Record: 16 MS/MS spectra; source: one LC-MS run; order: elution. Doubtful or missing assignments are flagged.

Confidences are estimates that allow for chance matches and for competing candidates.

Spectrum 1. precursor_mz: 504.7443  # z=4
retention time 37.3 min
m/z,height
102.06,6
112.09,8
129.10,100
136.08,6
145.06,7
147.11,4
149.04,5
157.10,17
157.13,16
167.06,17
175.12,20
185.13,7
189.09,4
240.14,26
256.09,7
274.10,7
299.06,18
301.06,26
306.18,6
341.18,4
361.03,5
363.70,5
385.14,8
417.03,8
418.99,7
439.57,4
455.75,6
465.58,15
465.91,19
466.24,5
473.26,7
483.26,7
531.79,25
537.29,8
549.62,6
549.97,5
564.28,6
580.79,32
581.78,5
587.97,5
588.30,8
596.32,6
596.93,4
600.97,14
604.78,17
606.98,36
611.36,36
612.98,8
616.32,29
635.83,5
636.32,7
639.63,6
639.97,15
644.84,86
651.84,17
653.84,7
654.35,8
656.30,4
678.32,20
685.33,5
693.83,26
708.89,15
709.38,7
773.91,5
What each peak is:
y(1)+ +K 147.11
y(5)+ 611.36
y(5)++ 306.18
y(11)++ 693.83
y(16)+++ 639.63
b(2)+ +VG 157.10
y(8)-H3PO4++ 483.26
y(9)-H3PO4++ 531.79
y(10)-H3PO4++ 596.32
y(11)-H3PO4++ 644.84
y(12)-H3PO4++ 708.89
a(2)+ 129.10
internal-GDT-H2O 256.09
internal-GDT 274.10
E immonium 102.06
R-NH3 immonium 112.09
Interpretation: VGDTEKPEPERS(+79.97)PPNRK [0.99]
Formula: C81H135N26O32P
Explained intensity: 41%
From protein: Splicing factor C9orf78 (C9orf78, Q9NZ63)

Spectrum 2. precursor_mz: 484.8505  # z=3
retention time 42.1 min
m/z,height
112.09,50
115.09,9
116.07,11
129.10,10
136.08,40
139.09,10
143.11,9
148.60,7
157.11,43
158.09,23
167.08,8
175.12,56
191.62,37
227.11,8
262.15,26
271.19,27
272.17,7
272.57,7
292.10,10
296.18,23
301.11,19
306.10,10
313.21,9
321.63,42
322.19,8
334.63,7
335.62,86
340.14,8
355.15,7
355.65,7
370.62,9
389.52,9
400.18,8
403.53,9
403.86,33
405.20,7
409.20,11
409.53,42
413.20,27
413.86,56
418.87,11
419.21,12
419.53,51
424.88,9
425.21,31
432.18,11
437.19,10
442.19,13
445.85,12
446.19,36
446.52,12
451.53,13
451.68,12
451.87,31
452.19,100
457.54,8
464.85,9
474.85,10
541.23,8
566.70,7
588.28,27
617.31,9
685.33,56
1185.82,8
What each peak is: no ion series assigned
Interpretation: no peptide assigned

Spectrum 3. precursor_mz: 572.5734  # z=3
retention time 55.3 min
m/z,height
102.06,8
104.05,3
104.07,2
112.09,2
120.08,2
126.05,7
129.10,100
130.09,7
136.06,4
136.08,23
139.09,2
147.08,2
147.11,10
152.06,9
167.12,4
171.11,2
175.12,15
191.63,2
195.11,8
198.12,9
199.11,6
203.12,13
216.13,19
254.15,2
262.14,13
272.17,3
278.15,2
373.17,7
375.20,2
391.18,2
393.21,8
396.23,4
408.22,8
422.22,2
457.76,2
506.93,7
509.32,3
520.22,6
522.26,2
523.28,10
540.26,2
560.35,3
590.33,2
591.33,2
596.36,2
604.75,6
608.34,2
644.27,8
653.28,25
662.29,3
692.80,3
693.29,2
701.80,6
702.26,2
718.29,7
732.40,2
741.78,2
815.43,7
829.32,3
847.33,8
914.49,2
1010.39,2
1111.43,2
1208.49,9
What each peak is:
y(1)+ +K 147.11
y(2)+ +D 262.14
y(3)+ +E 391.18
y(4)+ +E 520.22
y(11)++ 702.26
b(2)+ +SK 216.13
b(5)++ +PPP 254.15
b(6)+ +T 608.34
y(1)-H2O+ 129.10
y(1)-NH3+ 130.09
y(3)-H2O+ 373.17
y(6)-H3PO4+ 718.29
y(7)-H3PO4+ 847.33
y(8)-H3PO4+ 1010.39
y(9)-H3PO4+ 1111.43
y(10)-H3PO4+ 1208.49
y(10)-H3PO4++ 604.75
y(11)-H3PO4++ 653.28
y(12)-H3PO4++ 701.80
y(12)-H2O++ 741.78
b(2)-H2O+ 198.12
b(2)-NH3+ 199.11
b(4)-NH3+ 393.21
b(6)-H2O+ 590.33
internal-PP-CO 167.12
internal-PP 195.11
E immonium 102.06
Y immonium 136.08
Interpretation: SKPPPTYES(+79.97)EEEDK [0.99]
Formula: C70H107N16O32P
Explained intensity: 66%
From protein: Bromodomain-containing protein 4 (BRD4, O60885)

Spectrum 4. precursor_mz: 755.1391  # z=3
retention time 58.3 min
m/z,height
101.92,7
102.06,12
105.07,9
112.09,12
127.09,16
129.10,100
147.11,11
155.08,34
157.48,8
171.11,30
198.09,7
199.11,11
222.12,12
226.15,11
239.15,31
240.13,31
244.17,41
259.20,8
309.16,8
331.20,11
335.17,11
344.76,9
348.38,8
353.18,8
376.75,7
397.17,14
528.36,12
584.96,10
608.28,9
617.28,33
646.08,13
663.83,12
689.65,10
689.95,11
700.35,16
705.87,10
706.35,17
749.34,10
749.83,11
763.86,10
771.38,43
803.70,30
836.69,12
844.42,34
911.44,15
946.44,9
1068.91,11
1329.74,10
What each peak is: no ion series assigned
Interpretation: unidentified

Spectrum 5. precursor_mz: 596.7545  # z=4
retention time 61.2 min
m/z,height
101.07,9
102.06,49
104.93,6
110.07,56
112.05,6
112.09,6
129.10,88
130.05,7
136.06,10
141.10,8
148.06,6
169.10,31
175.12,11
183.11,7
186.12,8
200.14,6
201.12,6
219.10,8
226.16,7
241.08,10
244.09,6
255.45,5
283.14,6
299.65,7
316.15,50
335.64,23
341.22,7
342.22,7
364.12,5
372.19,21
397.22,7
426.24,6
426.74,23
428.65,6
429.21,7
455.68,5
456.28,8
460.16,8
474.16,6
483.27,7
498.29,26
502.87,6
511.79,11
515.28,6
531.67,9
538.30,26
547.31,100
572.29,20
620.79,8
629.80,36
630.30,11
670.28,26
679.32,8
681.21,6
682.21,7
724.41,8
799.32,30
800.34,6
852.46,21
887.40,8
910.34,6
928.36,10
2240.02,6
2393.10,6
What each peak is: no ion series assigned
Interpretation: no peptide assigned

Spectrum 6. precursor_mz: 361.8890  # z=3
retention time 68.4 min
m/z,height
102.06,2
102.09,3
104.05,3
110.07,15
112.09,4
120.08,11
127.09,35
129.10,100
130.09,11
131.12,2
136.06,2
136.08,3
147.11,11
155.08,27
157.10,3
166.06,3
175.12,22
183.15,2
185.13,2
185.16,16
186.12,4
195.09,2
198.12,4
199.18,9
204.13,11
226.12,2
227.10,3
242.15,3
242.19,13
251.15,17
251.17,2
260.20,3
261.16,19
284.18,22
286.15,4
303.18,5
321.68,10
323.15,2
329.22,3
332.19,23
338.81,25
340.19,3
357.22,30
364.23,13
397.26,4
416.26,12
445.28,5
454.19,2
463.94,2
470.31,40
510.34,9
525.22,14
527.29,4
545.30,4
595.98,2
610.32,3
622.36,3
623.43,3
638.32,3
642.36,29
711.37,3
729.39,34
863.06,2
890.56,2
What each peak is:
y(1)+ +R 175.12
y(2)+ +Q 303.18
y(3)+ +I 416.26
y(4)+ +E 545.30
y(5)+ +P 642.36
y(5)++ 321.68
y(6)+ +S 729.39
y(2)-NH3+ 286.15
y(4)-H2O+ 527.29
y(6)-H2O+ 711.37
a(2)+ 199.18
E immonium 102.06
R-NH3 immonium 112.09
Interpretation: ILKSPEIQR [0.99]
Formula: C48H86N14O14
Explained intensity: 21%
From protein: Large ribosomal subunit protein uL4 (RPL4, P36578)

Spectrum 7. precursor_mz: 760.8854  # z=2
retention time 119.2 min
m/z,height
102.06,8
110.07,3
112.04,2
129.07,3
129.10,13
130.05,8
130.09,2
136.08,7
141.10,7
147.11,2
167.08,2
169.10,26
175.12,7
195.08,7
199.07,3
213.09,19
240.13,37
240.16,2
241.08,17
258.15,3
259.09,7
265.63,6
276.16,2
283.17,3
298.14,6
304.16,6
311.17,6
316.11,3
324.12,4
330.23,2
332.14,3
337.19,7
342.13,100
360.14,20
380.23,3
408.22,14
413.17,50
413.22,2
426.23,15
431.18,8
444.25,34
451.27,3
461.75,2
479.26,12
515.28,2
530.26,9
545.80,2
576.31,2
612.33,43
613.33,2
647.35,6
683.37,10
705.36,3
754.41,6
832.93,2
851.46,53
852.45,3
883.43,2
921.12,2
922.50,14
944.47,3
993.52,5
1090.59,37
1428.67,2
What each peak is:
y(1)+ +K 147.11
y(2)+ +E 276.16
y(4)+ +PA 444.25
y(5)+ +A 515.28
y(6)+ +P 612.33
y(7)+ +A 683.37
y(8)+ +A 754.41
y(9)+ +P 851.46
y(9)++ 426.23
y(10)+ +A 922.50
y(10)++ 461.75
y(11)+ +A 993.52
y(12)+ +P 1090.59
y(12)++ 545.80
b(1)+ +(+42.01)-S 130.05
b(2)+ +E 259.09
b(3)+ +T 360.14
b(4)+ +A 431.18
y(1)-H2O+ 129.10
y(1)-NH3+ 130.09
y(2)-H2O+ 258.15
b(2)-H2O+ 241.08
b(3)-H2O+ 342.13
b(4)-H2O+ 413.17
a(1)+ 102.06
a(3)+ 332.14
internal-AP-CO 141.10
internal-AP 169.10
internal-APA 240.13
internal-PAE 298.14
internal-APAA 311.17
internal-PAAP 337.19
internal-PAAPA 408.22
internal-PAAPAA 479.26
Interpretation: (+42.01)-SETAPAAPAAPAPAEK [0.99]
Formula: C66H105N17O24
Explained intensity: 83%
From protein: Histone H1.4 (H1-4, P10412)

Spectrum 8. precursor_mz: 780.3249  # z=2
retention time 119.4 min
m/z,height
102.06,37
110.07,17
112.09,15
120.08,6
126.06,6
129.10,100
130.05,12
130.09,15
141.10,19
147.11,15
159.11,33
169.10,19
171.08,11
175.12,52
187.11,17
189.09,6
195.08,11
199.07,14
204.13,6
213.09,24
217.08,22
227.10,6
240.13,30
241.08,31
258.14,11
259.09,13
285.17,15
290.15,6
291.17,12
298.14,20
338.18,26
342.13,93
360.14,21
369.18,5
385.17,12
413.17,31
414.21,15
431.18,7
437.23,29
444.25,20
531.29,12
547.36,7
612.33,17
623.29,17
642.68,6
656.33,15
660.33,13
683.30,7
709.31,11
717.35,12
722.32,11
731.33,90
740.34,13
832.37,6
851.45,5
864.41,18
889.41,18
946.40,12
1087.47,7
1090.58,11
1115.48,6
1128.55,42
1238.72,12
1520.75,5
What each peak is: no ion series assigned
Interpretation: no peptide assigned

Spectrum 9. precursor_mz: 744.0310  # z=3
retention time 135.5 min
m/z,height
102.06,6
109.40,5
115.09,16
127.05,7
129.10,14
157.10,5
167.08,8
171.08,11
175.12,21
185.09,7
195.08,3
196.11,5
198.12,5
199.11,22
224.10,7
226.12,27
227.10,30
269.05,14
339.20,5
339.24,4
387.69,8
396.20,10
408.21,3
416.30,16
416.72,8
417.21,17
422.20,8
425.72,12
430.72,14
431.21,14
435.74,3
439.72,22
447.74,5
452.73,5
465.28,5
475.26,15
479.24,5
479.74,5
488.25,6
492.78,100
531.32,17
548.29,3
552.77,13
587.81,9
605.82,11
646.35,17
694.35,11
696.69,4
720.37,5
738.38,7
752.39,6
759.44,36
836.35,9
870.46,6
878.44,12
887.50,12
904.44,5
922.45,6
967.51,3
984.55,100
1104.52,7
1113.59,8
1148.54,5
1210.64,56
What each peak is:
y(1)+ +R 175.12
y(3)+ +IK 416.30
y(4)+ +D 531.32
y(5)+ +D 646.35
y(6)+ +L 759.44
y(7)+ +Q 887.50
y(8)+ +P 984.55
y(8)++ 492.78
y(9)+ +E 1113.59
y(10)+ +P 1210.64
y(10)++ 605.82
b(2)+ +TS(+79.97) 269.05
b(7)+ 836.35
y(7)-NH3+ 870.46
y(7)-NH3++ 435.74
y(8)-NH3+ 967.51
y(9)-H2O++ 548.29
b(2)-H3PO4+ 171.08
b(7)-H3PO4+ 738.38
b(9)-H3PO4+ 922.45
internal-PS-CO 157.10
internal-PS-H2O 167.08
internal-PS 185.09
internal-PQ-CO 198.12
internal-PE-CO 199.11
internal-PQ 226.12
internal-PE 227.10
internal-PQL 339.20
internal-PLK 339.24
E immonium 102.06
Interpretation: TS(+79.97)PLKDNPSPEPQLDDIKR [0.98]
Formula: C92H153N26O36P
Explained intensity: 66%
From protein: ELL-associated factor 1 (EAF1, Q96JC9)

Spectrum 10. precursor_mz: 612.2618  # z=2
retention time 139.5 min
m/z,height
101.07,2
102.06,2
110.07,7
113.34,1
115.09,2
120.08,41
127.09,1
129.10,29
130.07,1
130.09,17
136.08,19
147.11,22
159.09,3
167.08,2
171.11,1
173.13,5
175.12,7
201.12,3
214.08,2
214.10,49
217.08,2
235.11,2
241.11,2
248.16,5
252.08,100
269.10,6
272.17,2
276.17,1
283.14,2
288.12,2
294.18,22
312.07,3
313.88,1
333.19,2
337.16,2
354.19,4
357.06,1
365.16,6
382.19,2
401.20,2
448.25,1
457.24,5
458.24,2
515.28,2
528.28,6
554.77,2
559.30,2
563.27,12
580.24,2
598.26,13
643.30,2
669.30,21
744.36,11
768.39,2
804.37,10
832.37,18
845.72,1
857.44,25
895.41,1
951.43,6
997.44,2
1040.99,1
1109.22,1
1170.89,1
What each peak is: no ion series assigned
Interpretation: no reliable match

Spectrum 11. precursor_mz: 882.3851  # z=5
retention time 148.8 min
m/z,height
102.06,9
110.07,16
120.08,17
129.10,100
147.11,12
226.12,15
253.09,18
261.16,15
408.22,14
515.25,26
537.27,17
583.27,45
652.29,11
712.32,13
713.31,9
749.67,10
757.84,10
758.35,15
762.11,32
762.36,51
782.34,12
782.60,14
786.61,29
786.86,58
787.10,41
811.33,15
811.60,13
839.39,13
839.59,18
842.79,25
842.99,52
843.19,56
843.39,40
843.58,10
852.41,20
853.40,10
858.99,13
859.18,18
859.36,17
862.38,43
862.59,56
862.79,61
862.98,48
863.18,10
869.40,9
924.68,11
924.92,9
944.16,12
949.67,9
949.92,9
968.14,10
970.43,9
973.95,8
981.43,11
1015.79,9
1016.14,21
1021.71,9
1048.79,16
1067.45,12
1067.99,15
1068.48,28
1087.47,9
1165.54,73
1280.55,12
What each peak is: no ion series assigned
Interpretation: no confident match

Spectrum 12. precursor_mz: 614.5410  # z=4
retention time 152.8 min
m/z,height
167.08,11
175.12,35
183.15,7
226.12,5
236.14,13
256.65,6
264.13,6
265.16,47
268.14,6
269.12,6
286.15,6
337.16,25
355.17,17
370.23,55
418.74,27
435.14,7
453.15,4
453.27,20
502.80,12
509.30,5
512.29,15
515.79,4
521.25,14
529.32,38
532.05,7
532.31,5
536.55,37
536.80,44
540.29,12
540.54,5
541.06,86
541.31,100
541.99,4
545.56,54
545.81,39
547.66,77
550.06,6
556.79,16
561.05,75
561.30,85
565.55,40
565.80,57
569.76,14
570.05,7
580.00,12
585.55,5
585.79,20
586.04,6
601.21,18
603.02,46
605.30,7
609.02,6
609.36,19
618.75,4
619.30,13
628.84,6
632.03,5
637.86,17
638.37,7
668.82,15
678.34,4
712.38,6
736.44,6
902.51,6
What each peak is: no ion series assigned
Interpretation: no peptide assigned

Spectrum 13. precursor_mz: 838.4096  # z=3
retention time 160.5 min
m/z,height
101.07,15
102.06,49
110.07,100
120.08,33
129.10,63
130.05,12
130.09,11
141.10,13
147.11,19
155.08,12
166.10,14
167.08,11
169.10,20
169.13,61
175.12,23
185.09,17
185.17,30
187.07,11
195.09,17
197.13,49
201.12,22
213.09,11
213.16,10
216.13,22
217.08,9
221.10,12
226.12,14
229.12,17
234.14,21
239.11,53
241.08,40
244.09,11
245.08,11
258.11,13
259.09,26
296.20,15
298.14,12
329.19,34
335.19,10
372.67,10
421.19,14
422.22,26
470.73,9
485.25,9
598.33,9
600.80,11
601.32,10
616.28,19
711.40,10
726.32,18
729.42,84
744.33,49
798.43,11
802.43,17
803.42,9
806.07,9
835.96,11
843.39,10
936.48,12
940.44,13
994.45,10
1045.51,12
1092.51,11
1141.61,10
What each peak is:
y(1)+ +K 147.11
y(2)+ +S 234.14
y(3)+ +T 335.19
y(4)+ +S 422.22
y(7)+ +PPI 729.42
b(2)+ +HT 239.11
b(5)+ +TFE 616.28
b(6)+ +Q 744.33
b(6)++ 372.67
b(7)++ +P 421.19
b(8)++ +V 470.73
y(1)-H2O+ 129.10
y(1)-NH3+ 130.09
y(2)-H2O+ 216.13
y(7)-H2O+ 711.40
y(8)-H2O+ 798.43
y(16)-H3PO4++ 835.96
b(2)-H2O+ 221.10
b(6)-H2O+ 726.32
internal-SP-H2O 167.08
internal-PV-CO 169.13
internal-SP 185.09
internal-PV 197.13
internal-IS 201.12
internal-QP 226.12
internal-EQ 258.11
Q immonium 101.07
E immonium 102.06
H immonium 110.07
F immonium 120.08
Interpretation: HTTFEQPVFS(+79.97)VSKQSPPISTSK via the M+1 peak [0.90]
Formula: C109H171N28O38P
Explained intensity: 63%

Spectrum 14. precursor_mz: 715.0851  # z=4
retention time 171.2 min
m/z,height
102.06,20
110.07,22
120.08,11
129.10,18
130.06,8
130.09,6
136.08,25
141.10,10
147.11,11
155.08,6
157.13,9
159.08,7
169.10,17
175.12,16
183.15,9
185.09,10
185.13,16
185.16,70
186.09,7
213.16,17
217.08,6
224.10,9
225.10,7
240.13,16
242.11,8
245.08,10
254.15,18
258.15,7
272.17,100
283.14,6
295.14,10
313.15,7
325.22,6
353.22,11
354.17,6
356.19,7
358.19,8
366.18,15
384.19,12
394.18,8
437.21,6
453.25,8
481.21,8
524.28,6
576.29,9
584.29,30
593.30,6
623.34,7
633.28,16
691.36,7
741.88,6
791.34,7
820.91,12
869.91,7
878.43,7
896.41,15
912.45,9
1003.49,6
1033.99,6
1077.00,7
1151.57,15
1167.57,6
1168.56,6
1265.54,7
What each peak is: no ion series assigned
Interpretation: unknown

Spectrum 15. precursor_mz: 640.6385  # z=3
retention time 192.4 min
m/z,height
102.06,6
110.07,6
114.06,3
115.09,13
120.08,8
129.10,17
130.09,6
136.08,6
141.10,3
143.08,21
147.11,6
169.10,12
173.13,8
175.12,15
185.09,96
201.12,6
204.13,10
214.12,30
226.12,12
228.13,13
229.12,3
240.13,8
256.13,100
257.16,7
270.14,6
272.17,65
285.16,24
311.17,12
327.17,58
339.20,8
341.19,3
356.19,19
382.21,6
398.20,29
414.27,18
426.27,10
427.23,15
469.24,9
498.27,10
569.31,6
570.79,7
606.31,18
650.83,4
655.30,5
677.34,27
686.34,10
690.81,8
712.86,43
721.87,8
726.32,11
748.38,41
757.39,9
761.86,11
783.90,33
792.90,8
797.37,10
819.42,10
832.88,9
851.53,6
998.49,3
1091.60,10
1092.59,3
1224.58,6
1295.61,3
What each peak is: no ion series assigned
Interpretation: not identified

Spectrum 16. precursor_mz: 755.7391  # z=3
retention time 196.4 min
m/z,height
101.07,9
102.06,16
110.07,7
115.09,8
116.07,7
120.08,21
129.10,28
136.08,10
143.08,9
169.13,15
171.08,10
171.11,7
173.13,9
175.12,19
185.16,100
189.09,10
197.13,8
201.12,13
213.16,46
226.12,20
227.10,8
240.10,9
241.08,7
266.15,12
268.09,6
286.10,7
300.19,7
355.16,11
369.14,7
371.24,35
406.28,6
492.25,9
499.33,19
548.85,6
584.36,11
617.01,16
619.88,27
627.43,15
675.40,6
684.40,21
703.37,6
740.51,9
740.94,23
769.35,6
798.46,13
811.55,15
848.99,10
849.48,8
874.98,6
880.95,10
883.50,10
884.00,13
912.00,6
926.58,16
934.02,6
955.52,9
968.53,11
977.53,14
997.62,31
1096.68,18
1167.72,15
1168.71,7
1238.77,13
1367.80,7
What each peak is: no ion series assigned
Interpretation: no reliable match

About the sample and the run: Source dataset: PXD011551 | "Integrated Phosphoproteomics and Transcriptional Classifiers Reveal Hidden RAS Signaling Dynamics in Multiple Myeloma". This sample is of Homo sapiens origin. Sample conditions: health: multiple myeloma; strain: AMO-1; extract: phosphopeptide enrichment (Fe3+-IMAC). Proteolytic enzyme: trypsin. Acquired on Q Exactive Plus with HCD.